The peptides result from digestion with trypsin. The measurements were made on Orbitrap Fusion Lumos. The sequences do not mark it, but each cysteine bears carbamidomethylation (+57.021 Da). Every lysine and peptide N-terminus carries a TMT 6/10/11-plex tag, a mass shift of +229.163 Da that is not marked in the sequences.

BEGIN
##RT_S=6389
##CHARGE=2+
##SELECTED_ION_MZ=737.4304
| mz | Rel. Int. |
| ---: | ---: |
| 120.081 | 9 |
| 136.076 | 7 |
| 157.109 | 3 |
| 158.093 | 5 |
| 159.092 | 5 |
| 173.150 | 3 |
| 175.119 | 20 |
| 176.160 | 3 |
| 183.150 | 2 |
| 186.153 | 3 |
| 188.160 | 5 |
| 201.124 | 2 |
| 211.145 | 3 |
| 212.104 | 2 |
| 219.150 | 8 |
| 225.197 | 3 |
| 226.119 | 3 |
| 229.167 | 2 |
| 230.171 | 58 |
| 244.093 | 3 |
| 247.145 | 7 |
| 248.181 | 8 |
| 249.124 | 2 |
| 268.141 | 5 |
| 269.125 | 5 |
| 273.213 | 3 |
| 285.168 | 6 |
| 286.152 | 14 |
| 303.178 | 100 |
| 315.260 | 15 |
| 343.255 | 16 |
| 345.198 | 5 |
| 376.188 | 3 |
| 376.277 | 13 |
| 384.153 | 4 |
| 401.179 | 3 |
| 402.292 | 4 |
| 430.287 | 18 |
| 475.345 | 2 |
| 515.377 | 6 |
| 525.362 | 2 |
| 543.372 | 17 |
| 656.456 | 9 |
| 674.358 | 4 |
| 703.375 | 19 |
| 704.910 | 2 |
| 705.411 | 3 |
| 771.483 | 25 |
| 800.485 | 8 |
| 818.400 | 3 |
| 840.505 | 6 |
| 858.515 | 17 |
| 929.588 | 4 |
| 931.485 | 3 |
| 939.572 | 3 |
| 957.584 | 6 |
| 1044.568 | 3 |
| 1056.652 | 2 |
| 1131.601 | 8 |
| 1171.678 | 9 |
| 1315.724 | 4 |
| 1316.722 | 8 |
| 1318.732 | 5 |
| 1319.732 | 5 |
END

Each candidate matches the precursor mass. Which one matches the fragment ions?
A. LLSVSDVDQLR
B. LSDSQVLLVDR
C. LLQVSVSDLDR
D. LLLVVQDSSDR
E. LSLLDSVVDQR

Final answer: E, LSLLDSVVDQR. Ion matches (b and y): 5 for A, 5 for B, 3 for C, 3 for D and 16 for E.

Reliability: 99%
Labelled peaks:
y1-H2O+ 157.109
y1-NH3+ 158.093
y1+ 175.119
internal-SL 201.124
whole tag 230.171
internal-DQ 244.093
y2-H2O+ 285.168
y2-NH3+ 286.152
y2+ 303.178
a1+ 315.260
b1+ 343.255
y3-NH3+ 401.179
a2+ 402.292
b2+ 430.287
a3+ 515.377
b3-H2O+ 525.362
b3+ 543.372
b4+ 656.456
y6+ 703.375
b5+ 771.483
y7+ 818.400
b6-H2O+ 840.505
b6+ 858.515
a7+ 929.588
y8+ 931.485
b7-H2O+ 939.572
b7+ 957.584
y9+ 1044.568
b8+ 1056.652
y10+ 1131.601
b9+ 1171.678